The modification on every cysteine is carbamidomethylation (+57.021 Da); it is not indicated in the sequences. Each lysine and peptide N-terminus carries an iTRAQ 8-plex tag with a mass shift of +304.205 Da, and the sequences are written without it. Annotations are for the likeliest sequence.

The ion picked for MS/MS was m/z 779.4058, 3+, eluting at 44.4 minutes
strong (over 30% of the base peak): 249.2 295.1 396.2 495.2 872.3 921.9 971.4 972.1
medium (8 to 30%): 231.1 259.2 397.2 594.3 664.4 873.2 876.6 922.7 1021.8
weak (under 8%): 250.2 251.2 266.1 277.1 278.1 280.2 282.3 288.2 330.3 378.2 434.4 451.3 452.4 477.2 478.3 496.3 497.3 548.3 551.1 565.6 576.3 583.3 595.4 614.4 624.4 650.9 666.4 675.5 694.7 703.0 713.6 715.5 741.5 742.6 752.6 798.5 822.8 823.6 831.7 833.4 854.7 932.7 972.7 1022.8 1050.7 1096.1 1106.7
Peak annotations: 277.1: y2-H2O, 295.1: y2, 378.2: y3-H2O, 396.2: y3, 397.2: y3+i, 434.4: b1, 477.2: y4-H2O, 495.2: y4, 496.3: y4+i, 576.3: y5-H2O, 594.3: y5, 595.4: y5+i, 650.9: b9^2, 675.5: b3, 703.0: y12^2, 752.6: y13^2, 872.3: b13^2, 921.9: b14^2, 971.4: b15^2, 1021.8: b16^2
Peptide: ELQSAVPRDVEDVVVTM(+15.99)E (confidence 99%)
PTMs: oxidation on M17; Theoretical neutral mass: 2335.1884 Da; Mass error: +3.1 ppm; Backbone bonds with an ion: 9 of 17; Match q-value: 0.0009; Source protein: Bystin (Bysl, Q80WL2); Location: 419-436

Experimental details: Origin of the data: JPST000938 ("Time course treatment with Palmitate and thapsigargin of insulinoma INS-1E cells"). Organism of origin: Rattus rattus. Sample details: material: INS-1E insulinoma cells; strain: INS-1E. Protease for the digest: trypsin. Mass spectrometer LTQ Orbitrap Velos, fragmentation CID. Low-resolution MS/MS; allow 0.5 m/z on fragment masses.